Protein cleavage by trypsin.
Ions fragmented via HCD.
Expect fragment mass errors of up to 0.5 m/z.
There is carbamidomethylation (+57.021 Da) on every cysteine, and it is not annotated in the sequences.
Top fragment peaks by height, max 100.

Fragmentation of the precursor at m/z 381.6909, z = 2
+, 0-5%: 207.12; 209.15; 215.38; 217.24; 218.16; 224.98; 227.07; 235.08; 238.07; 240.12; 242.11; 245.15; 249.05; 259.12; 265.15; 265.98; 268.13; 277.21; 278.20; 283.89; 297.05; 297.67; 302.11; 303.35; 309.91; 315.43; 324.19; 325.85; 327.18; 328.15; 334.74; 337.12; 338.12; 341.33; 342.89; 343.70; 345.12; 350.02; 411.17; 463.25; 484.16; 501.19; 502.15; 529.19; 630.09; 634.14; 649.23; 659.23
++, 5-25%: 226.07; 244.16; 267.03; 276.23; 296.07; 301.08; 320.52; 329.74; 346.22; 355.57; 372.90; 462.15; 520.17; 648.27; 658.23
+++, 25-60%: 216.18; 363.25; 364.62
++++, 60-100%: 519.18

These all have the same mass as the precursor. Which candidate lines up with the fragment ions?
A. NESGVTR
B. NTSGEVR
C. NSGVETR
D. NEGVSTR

D: NEGVSTR.

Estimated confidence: firm
Assigned peaks: a2 = 216.18, b2-H2O = 226.07, b2 = 244.16, y2-NH3 = 259.12, y2 = 276.23, b3 = 301.08, y3-NH3 = 346.22, y3 = 363.25, y4 = 462.15, y4 13C = 463.25, y5-H2O = 501.19, y5 = 519.18, y5 13C = 520.17, y6 = 648.27, y6 13C = 649.23